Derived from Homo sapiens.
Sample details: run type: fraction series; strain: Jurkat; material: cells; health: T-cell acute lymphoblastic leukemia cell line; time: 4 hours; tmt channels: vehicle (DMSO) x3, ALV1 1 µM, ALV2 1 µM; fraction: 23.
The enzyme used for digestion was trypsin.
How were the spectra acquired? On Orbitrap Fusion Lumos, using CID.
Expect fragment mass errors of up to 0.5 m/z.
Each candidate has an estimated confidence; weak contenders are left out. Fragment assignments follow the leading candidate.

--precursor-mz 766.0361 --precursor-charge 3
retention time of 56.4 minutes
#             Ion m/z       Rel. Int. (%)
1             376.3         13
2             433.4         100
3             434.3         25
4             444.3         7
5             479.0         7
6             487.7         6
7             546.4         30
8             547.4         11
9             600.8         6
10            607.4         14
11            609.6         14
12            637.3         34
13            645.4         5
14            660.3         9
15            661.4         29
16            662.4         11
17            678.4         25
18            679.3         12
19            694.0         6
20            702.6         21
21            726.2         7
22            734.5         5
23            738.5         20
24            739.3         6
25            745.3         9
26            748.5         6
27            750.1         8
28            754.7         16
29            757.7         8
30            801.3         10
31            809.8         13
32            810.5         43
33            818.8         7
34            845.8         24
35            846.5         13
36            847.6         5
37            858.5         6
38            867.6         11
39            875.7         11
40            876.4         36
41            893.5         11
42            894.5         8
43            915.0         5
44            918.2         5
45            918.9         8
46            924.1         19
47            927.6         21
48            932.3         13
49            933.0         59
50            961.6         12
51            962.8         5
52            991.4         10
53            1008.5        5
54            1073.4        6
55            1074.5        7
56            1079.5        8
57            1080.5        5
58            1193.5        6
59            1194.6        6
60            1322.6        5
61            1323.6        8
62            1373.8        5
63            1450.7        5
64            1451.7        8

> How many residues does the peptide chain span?
20 residues long.

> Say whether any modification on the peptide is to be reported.
Yes, as follows: a TMT 6/10/11-plex tag on K20.

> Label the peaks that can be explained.
y1 at 376.3, y2 at 433.4, y2 iso1 at 434.3, b5 at 444.3, y7^2 at 487.7, y3 at 546.4, y3 iso1 at 547.4, b6 at 607.4, y9^2 at 609.6, b7-18 at 660.3, y4 at 661.4, y4 iso1 at 662.4, b7 at 678.4, b7 iso1 at 679.3, y11^2 at 702.6, b15-18^2 at 745.3, b15^2 at 754.7, y14^2 at 845.8, y6 at 846.5, y6 iso1 at 847.6, b17^2 at 875.7, b9 at 893.5, b9 iso1 at 894.5, b18^2 at 932.3, b10-17 or y17^2 at 991.4, b10 at 1008.5, b11 at 1079.5, b11 iso1 at 1080.5, b12 at 1193.5, b13 at 1322.6, b14 at 1450.7

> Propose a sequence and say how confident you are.
DSLGAYASQDANEQGQDLGK(tmt)
Assignment confidence: high, 99%

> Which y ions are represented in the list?
y1, y2, y3, y4, y6, y7, y9, y11 and y14.